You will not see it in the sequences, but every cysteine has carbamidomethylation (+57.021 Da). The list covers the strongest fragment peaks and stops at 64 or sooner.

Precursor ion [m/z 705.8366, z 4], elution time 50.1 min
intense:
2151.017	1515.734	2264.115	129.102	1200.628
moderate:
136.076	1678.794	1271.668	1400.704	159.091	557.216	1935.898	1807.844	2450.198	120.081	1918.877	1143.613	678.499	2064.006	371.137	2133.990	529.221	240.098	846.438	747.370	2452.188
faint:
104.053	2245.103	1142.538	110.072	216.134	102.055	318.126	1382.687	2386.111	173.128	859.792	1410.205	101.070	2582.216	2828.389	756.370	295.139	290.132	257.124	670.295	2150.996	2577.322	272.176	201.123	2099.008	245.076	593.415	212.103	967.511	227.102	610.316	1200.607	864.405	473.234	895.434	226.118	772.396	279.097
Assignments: y4 610.32 | y5 747.37 | y6 846.44 | y9 1143.61 | y10 1200.63 | y11 1271.67 | y12 1400.70 | y13 1515.73 | y14 1678.79 | y15 1807.84 | y16 1935.90 | y17 2064.01 | y18 2151.02 | y19 2264.12 | y20 2450.20 | b2 240.10 | b3 371.14 | b4 557.22 | b5 670.30 | b9 1142.54 | y12-H2O 1382.69 | y16-NH3 1918.88 | y18-NH3 2133.99 | a2 212.10 | a4 529.22 | internal-IS-CO 173.13 | internal-IS 201.12 | internal-SK 216.13 | internal-AGP 226.12 | internal-DE 245.08 | internal-YD 279.10 | internal-MW-CO 290.13 | internal-MW 318.13 | internal-SKQE 473.23 | Imm-Q 101.07 | Imm-E 102.06 | Imm-M 104.05 | Imm-H 110.07 | Imm-F 120.08 | Imm-Y 136.08 | Imm-W 159.09
Proposed peptide: [-17.0265]-QQMWISKQEYDEAGPSIVHRKCF
Estimated probability: 99%
PTMs: cyclisation to pyroglutamate on the N-terminus
Theoretical neutral mass: 2819.3160 Da
Explained intensity: 81%
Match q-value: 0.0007
Residues whose order the peaks leave open: Q1-Q2, P15-I17, R20-F23

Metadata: Taxonomy: Mus musculus. The sample: extract: 80% acetonitrile supernatant, HLB solid phase extraction, reduced and alkylated peptides. These are peptides measured without any protease digest. Acquired on Q Exactive.